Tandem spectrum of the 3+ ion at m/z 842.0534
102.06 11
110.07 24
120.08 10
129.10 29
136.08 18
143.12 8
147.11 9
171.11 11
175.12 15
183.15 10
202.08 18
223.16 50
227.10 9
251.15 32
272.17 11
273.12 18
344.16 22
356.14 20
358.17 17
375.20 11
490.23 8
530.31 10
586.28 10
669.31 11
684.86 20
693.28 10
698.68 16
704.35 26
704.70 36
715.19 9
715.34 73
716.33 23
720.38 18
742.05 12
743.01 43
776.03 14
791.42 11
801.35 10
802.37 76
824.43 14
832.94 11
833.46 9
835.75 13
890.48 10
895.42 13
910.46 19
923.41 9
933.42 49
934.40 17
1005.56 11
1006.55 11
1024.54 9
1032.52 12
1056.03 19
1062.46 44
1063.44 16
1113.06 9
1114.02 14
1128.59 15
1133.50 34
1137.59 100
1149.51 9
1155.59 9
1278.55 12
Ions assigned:
m/z 175.12: y(1) +R
m/z 375.20: y(3) +AE
m/z 490.23: y(4) +D
m/z 715.34: y(6) +PQ
m/z 358.17: y(6)^2
m/z 802.37: y(7) +S
m/z 933.42: y(8) +M
m/z 1062.46: y(9) +E
m/z 1133.50: y(10) +A
m/z 801.35: y(14)^2
m/z 202.08: b(2) +NS
m/z 273.12: b(3) +A
m/z 344.16: b(4) +A
m/z 586.28: b(6) +LE
m/z 923.41: b(9) +SYS
m/z 1149.51: b(11) +PE
m/z 1278.55: b(12) +E
m/z 895.42: a(9)
m/z 356.14: internal PEE
m/z 669.31: internal PEELAE
m/z 102.06: imm. E
m/z 136.08: imm. Y
Peptide call: NSAALESYSPEELAEMSPQDAER 0.99
Chemical formula: C104H162N28O43S | Theoretical neutral mass: 2523.1071 Da | Error: +12.4 ppm | Bond coverage: 15 of 22 | Protein: Formate dehydrogenase (DEACI_0613, A0A8S0WMR2) | Position in protein: 442-464 | Organism: Acididesulfobacillus acetoxydans | Precursor neutral mass: 2523.138 Da | Order not fixed by the main ion series: N1-S2, L5-E6, S7-S9, P10-E11, P18-Q19, A21-E22

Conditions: Sample origin: Acididesulfobacillus acetoxydans. The sample: strain: DSM 29876; material: cells; medium: anoxic basal medium with glycerol and yeast extract; time: mid-exponential phase; treatment: nitrate as electron acceptor (20 mM nitrate). Enzymatic digestion was performed using trypsin. The peptide ions were fragmented by HCD; the mass spectrometer was Orbitrap Exploris 480.